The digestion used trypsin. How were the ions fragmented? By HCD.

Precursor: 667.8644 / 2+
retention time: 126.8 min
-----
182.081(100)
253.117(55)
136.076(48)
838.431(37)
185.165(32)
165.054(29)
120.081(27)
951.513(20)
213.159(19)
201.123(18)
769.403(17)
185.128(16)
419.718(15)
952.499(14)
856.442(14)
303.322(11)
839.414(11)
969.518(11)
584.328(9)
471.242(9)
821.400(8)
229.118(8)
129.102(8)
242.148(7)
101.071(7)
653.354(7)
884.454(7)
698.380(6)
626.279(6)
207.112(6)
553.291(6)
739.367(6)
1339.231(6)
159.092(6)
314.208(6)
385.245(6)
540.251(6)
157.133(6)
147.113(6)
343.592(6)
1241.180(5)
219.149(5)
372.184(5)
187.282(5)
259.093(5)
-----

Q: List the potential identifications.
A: {"LVEELNASLLAY": "99%"}

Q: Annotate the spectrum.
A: 182.08 y1, 253.12 y2, 136.08 imm. Y, 838.43 b8-H2O, 185.17 a2, 951.51 b9-H2O, 213.16 b2, 201.12 int(SL), 769.40 b7, 185.13 int(LA), 952.50 b9-NH3, 856.44 b8, 839.41 b8-NH3, 969.52 b9, 584.33 b5, 471.24 b4, 229.12 int(VE), 698.38 b6, 314.21 a3, 385.25 int(ASLL), 157.13 int(LA-CO), 259.09 int(EE)

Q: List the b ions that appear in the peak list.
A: b2, b4, b5, b6, b7, b8 and b9.

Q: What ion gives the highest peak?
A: The identity of the m/z 182.081 peak is y1: the last residue (Y), charge 1+.